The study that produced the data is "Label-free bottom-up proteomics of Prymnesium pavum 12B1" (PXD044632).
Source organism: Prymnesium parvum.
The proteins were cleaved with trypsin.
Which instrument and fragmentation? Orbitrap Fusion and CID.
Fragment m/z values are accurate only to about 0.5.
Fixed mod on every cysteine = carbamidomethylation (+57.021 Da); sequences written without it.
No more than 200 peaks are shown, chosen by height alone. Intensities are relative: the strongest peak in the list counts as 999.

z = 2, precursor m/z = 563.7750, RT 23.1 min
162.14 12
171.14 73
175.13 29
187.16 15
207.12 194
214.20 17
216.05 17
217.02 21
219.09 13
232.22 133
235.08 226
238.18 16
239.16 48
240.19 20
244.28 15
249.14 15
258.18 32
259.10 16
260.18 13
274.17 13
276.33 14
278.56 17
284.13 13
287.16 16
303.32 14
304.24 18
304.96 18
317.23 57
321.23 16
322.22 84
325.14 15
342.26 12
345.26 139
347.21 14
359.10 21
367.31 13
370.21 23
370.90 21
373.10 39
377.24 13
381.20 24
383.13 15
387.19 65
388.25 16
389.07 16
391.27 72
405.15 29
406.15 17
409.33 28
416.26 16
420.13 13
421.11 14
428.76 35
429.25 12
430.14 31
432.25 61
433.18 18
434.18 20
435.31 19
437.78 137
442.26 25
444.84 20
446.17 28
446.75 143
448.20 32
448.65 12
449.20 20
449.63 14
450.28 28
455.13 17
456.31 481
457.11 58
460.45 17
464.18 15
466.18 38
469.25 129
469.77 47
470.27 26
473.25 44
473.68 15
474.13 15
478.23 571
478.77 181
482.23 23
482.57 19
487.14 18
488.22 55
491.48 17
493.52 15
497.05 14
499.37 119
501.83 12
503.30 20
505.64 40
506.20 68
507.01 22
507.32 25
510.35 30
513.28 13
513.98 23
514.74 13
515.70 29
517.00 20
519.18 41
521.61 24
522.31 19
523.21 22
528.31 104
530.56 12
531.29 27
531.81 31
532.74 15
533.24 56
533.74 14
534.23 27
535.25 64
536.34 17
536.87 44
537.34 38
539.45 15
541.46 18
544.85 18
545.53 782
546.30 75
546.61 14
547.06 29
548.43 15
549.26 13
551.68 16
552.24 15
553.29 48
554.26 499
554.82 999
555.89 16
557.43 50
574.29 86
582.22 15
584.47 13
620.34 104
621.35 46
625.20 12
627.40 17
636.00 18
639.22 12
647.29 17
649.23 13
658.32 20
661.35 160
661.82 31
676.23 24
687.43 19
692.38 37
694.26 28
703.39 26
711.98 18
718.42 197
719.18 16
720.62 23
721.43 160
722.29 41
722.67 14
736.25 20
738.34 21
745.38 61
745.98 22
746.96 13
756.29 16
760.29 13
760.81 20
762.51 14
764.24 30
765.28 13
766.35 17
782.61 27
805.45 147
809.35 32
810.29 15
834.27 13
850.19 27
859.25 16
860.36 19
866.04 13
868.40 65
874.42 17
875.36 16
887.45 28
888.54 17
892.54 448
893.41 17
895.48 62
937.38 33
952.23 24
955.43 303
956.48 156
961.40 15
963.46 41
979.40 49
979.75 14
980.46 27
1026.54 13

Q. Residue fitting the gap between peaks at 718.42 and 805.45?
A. Gap 87.03: serine (S), residue mass 87.03.

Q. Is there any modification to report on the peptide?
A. Modifications to report: none.

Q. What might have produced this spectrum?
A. YASSGSTQIGR
Match confidence: confident
Not ruled out: -

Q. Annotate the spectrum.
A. parent-H2O++ (554.82), y4-NH3 (456.31), y9 (892.54), b2 (235.08), y7 (718.42), a2 (207.12), y6 (661.35), y8 (805.45), y9++ (446.75), y3 (345.26), y9-H2O++ (437.78), y2 (232.22), y5 (574.29), b3 (322.22), b4-H2O (391.27), b6-H2O (535.25), b9 (895.48), y4-NH3 iso1 (457.11), b6 (553.29), y10 (963.46), b5 (466.18), b5-H2O (448.20), y1 (175.13), a4 (381.20), y9 iso1 (893.41), b6-H2O iso1 (536.34)